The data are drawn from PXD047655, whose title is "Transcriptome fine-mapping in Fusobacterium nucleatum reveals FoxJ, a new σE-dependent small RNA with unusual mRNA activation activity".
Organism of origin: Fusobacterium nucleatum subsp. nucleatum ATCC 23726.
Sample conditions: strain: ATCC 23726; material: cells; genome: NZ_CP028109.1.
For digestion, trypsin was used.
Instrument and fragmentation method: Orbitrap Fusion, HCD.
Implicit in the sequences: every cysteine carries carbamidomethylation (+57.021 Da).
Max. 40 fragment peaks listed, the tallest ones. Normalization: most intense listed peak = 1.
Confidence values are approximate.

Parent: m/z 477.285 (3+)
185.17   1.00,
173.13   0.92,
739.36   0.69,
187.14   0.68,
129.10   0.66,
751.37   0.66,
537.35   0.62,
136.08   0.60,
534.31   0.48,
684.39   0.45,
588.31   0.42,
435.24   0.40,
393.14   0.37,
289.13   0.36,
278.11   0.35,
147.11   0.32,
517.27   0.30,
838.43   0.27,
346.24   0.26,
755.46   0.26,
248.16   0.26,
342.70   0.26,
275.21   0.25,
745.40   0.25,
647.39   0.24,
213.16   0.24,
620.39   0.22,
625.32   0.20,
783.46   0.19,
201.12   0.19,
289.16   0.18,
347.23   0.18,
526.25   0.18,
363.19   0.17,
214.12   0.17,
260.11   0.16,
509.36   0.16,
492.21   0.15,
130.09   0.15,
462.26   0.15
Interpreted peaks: 129.10 = y1-H2O, 130.09 = y1-NH3, 147.11 = y1, 185.17 = a2, 213.16 = b2, 275.21 = y2, 342.70 = b6^2, 435.24 = y3, 509.36 = a5, 534.31 = y4, 537.35 = b5, 620.39 = b6-CH4SO, 647.39 = y5, 684.39 = b6, 755.46 = a7, 783.46 = b7
Hits: {"VIRPAM(ox)VIVCKK": "high"}
Modifications: oxidation on M6 | Formula: C63H116N18O15S2 | Calculated mass: 1428.8309 Da | Backbone bonds with an ion: 8 of 11 | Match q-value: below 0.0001 | From protein: Protein GrpE (grpE, Q8RH07) | Protein positions: 188-199 | Neutral mass: 1428.833 Da | Order not shown by the fragments: V1-I2, R3-A5